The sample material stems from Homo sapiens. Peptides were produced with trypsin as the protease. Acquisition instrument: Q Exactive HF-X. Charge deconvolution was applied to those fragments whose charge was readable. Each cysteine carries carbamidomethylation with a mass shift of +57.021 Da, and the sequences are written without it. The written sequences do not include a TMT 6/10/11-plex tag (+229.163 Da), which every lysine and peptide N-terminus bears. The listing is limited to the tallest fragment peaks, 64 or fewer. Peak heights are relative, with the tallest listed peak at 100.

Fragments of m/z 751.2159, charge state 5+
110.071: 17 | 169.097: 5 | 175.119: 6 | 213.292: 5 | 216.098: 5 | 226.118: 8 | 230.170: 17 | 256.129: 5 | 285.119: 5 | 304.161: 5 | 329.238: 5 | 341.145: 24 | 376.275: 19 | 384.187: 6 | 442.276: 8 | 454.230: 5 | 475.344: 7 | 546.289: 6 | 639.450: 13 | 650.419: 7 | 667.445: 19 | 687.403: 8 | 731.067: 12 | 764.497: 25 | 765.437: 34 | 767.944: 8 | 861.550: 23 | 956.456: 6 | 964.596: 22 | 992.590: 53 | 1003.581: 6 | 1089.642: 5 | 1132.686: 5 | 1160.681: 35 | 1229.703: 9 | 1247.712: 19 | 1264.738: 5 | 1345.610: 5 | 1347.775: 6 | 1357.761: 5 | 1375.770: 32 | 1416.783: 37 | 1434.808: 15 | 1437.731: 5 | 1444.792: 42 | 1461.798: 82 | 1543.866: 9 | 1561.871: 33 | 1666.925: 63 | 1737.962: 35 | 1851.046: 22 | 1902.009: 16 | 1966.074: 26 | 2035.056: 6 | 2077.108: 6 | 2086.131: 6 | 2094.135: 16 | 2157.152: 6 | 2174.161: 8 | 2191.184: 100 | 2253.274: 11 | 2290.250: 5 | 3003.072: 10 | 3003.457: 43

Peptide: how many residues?
The peptide is 30 residues long.

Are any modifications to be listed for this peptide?
No, there is none to report.

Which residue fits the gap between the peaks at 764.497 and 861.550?
A difference of 97.053 is observed; it matches proline (P), residue mass 97.053.

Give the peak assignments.
376.275 y1 +K, 475.344 y2 +V, 1003.581 y7, 1416.783 y10 +QER, 765.437 y11^2 +I, 1666.925 y12 +H, 1737.962 y13 +A, 1851.046 y14 +L, 1966.074 y15 +D, 2094.135 y16 +Q, 2191.184 y17 +P, 731.067 y17^3, 2290.250 y18 +V, 667.445 b4, 764.497 b5 +P, 861.550 b6 +P, 992.590 b7 +M, 1089.642 b8 +P, 1160.681 b9 +A, 1247.712 b10 +S, 1375.770 b11 +Q, 1561.871 b13 +SV, 1902.009 b16 +PQD, 2086.131 b18 +LA, 2077.108 y16-17, 2174.161 y17-17, 1437.731 y24-17^2, 650.419 b4-17, 1229.703 b10-18, 1357.761 b11-18, 1444.792 b12-18, 1543.866 b13-18, 639.450 a4, 964.596 a7, 1132.686 a9, 1347.775 a11, 169.097 internal AP, 216.098 internal SQ, 226.118 internal PQ, 256.129 internal PAS, 341.145 internal PQD, 384.187 internal PASQ, 454.230 internal PQDL, 110.071 immonium H, 230.170 whole tag

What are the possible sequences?
RAPLPPMPASQSVPQDLAHIQERPASCIVK, 0.99

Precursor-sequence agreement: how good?
The error is 0.0 ppm, given a calculated m/z of 751.2159.